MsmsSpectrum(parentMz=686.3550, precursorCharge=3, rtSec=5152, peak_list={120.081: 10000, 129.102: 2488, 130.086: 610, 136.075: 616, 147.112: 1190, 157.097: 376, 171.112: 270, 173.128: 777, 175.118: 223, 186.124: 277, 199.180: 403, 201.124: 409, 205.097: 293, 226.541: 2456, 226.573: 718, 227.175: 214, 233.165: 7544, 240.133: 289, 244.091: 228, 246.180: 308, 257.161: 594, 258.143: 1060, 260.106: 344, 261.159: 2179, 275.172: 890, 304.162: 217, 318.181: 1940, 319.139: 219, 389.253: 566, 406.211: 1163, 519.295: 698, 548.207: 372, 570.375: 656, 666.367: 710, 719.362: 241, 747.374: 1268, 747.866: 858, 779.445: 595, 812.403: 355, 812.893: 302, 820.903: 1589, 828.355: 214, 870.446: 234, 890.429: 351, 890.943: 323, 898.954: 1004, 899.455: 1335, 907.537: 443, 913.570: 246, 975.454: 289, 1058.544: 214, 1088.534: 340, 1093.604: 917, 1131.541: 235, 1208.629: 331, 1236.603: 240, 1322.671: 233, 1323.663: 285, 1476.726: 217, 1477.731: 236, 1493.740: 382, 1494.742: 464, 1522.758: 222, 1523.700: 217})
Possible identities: {"FIGVFGNNDGEKLFLMQK": "confident, 99%"}
Mods: none
Matched intensity: 78%
Backbone bonds with an ion: 14 of 17
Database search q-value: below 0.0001
From protein: Phosphoesterase (Ferpe_0607, H9UB44)
Location: 66-83
Organism: Fervidobacterium pennivorans
Precursor neutral mass: 2056.043 Da
What each peak is: 147.112 y1; 275.172 y2; 406.211 y3; 519.295 y4; 666.367 y5; 779.445 y6; 907.537 y7; 1093.604 y9; 1208.629 y10; 1322.671 y11; 1493.740 y13; 747.374 y13 2+; 820.903 y14 2+; 870.446 y15 2+; 898.954 y16 2+; 261.159 b2; 318.181 b3; 129.102 y1-H2O; 130.086 y1-NH3; 257.161 y2-H2O; 258.143 y2-NH3; 1476.726 y13-NH3; 812.403 y14-NH3 2+; 890.429 y16-NH3 2+; 233.165 a2; 157.097 GV internal; 171.112 IG internal; 205.097 FG internal; 260.106 MQ internal; 319.139 FGN internal; 389.253 KLF internal; 120.081 immonium F; 899.455 y16 2+ 13C; 1323.663 y11 13C; 1477.731 y13-NH3 13C; 1494.742 y13 13C

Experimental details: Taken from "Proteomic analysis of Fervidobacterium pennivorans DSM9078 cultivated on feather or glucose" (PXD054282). The material is from Fervidobacterium pennivorans DSM 9078. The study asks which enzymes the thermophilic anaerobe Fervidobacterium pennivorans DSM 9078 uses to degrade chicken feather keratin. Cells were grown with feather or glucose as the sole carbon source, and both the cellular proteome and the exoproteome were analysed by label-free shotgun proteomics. Proteins were subjected to digestion with trypsin. The spectra were recorded on Orbitrap Exploris 480.